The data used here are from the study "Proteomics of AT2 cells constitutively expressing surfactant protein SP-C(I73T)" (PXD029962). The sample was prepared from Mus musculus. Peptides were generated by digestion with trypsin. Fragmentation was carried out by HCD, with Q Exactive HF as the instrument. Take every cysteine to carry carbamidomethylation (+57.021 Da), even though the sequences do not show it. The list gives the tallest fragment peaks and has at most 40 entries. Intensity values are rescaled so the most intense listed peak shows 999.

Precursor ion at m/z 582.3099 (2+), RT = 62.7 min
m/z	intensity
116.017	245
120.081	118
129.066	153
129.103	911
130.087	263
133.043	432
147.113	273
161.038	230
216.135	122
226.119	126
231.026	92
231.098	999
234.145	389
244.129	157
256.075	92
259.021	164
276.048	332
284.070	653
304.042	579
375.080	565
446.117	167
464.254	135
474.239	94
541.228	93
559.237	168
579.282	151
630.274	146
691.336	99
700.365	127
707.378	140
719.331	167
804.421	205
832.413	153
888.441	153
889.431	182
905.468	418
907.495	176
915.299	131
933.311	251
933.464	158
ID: GAQSLKDMVSK
Probability: 0.99
Other candidates: n/a
Formula: C48H86N14O17S
Theoretical neutral mass: 1162.6016 Da
Precursor mass error: +3.1 ppm
Bond coverage: 7 of 10
Measured neutral mass: 1162.605 Da
Peptide ends: one end was not made by the enzyme
Order not fixed by the main ion series: G1-A2, S4-L5, M8-V9
Explained peaks:
* 147.113 = y1
* 234.145 = y2
* 464.254 = y4
* 579.282 = y5
* 707.378 = y6
* 907.495 = y8
* 129.066 = b2
* 700.365 = b7
* 129.103 = y1-H2O
* 130.087 = y1-NH3
* 216.135 = y2-H2O